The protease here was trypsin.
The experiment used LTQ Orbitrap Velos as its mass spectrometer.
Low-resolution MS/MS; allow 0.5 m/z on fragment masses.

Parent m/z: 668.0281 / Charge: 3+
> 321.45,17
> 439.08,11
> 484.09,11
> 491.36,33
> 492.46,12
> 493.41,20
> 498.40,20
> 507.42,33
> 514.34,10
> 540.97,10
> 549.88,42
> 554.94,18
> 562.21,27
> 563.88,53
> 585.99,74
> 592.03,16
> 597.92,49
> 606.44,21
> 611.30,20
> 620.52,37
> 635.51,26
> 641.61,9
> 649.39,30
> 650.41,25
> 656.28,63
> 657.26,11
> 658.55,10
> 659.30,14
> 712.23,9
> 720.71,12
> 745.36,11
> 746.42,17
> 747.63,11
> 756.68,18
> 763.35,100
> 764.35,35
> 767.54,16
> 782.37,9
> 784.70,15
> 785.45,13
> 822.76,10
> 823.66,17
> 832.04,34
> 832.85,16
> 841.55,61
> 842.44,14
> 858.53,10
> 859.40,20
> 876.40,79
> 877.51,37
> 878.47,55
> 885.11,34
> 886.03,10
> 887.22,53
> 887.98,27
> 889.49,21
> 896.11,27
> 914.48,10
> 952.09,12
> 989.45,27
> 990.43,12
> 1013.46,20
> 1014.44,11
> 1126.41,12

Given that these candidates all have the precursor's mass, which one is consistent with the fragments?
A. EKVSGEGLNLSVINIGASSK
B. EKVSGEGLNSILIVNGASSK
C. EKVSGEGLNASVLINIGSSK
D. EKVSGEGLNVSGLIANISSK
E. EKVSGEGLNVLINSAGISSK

Candidate E. Count of matched b and y ions: 9 for A, 7 for B, 10 for C, 11 for D and 21 for E.

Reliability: 90%
Assignments:
763.35,y8
876.40,y9
841.55,b17 2+
563.88,b11 2+
620.52,b12 2+
877.51,y9 isotope
764.35,y8 isotope
885.11,b18 2+
507.42,b10 2+
491.36,y5
649.39,y7
989.45,y10
562.21,y6
859.40,y9-NH3
498.40,b10-H2O 2+
1013.46,b10
756.68,b15 2+
554.94,b11-H2O 2+
823.66,y17 2+
720.71,b14 2+
492.46,y5 isotope
990.43,y10 isotope
1126.41,b11
1014.44,b10 isotope
484.09,b5-NH3
745.36,y8-H2O
914.48,b9
658.55,y13 2+
782.37,b8-H2O